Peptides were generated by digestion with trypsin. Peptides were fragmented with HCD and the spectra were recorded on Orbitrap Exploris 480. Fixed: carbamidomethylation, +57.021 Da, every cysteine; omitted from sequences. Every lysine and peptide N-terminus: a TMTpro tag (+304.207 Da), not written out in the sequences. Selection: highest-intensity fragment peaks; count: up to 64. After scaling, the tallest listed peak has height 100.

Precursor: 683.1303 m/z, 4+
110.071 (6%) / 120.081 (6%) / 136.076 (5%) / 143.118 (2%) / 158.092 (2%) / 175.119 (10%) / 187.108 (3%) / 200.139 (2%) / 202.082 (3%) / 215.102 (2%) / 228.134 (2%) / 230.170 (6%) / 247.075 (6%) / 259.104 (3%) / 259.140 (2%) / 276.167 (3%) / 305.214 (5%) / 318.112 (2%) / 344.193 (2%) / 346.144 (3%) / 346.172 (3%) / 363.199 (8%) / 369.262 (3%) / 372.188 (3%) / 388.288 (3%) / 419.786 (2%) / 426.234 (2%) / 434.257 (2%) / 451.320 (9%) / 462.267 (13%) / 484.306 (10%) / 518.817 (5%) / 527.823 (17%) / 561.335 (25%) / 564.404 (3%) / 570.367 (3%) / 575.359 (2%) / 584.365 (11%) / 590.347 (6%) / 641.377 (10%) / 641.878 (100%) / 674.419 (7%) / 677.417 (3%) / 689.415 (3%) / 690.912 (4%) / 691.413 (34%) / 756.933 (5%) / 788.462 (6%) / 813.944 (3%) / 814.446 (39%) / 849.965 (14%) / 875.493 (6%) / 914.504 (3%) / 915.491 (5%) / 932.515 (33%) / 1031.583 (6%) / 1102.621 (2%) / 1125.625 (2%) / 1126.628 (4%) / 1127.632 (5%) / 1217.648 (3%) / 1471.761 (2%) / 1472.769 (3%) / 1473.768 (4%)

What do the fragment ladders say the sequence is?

The precursor ion at m/z 683.1303 carries charge 4+, so its neutral mass is 2728.492 Da.

y series, reading in from the C-terminus, initial value water plus a proton (19.018):
y1 175.119: +156.101 = R
y2 276.167: +101.048 = T
y3 363.199: +87.032 = S
y4 462.267: +99.068 = V
y5 561.335: +99.068 = V
y6 674.419: +113.084 = L/I
y7 788.462: +114.043 = N
y8 875.493: +87.031 = S
y9 932.515: +57.022 = G
y10 1031.583: +99.068 = V
y11 1102.621: +71.038 = A
y12 1217.648: +115.027 = D
The whole peptide (MH+) lies 1511.85 above the last y ion, matching a stretch that the mass alone does not identify

Reading, N- to C-terminus: {1511.85}DAVGSNLVVSTR (unresolved stretches are given as masses). Read L as L or I.

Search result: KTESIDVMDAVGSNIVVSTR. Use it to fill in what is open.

[TMTpro]-K[TMTpro]TESIDVM weighs 1511.851, for the gap of 1511.85.
The peptide's calculated mass is 2728.493 Da.

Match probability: 99%
What each peak is: 175.119: y1; 276.167: y2; 363.199: y3; 462.267: y4; 561.335: y5; 674.419: y6; 788.462: y7; 875.493: y8; 932.515: y9; 1031.583: y10; 1102.621: y11; 1217.648: y12; 369.262: b1(2+); 419.786: b2(2+); 484.306: b3(2+); 527.823: b4(2+); 584.365: b5(2+); 641.878: b6(2+); 691.413: b7(2+); 756.933: b8(2+); 814.446: b9(2+); 849.965: b10(2+); 158.092: y1-NH3; 259.140: y2-NH3; 346.172: y3-NH3; 914.504: y9-H2O; 915.491: y9-NH3; 518.817: b4-H2O(2+); 575.359: b5-H2O(2+); 1125.625: b16-H2O(2+); 187.108: internal VS; 200.139: internal NI-CO; 202.082: internal SN; 215.102: internal DV; 228.134: internal NI; 247.075: internal MD; 259.104: internal GSN; 318.112: internal MDA; 346.144: internal DVM; 372.188: internal GSNI; 305.214: intact tag